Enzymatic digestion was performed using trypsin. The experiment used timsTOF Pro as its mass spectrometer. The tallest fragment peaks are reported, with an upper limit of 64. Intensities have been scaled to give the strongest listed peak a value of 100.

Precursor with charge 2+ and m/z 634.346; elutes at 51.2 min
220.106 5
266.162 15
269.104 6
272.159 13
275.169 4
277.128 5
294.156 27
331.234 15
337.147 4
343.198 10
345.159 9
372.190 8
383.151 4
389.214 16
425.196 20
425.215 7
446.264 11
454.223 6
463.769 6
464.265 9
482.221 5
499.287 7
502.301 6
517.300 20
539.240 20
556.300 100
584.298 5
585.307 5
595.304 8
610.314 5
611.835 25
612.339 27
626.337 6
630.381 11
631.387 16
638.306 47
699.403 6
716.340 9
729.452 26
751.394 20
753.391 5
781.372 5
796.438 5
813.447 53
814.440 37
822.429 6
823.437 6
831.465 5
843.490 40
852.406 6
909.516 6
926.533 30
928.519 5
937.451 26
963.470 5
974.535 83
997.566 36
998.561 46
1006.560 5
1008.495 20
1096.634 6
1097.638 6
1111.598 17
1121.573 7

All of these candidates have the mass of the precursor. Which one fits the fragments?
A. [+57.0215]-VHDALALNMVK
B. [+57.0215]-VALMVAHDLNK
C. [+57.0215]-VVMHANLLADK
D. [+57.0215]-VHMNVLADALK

Answer D: [+57.0215]-VHMNVLADALK. Counting the matched b and y ions gives 6 for A, 5 for B, 7 for C and 18 for D.

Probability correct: 85%
Annotated peaks:
266.162: a2
269.104: int(HM)
294.156: b2
331.234: y3
345.159: int(MNV)
383.151: int(HMN)
425.196: b3
446.264: y4
482.221: int(HMNV)
499.287: y5-H2O
517.300: y5
539.240: b4
556.300: y10++
610.314: a5
630.381: y6
638.306: b5
729.452: y7
751.394: b6
822.429: b7
823.437: b7 13C
843.490: y8
937.451: b8
974.535: y9
1008.495: b9
1111.598: y10
1121.573: b10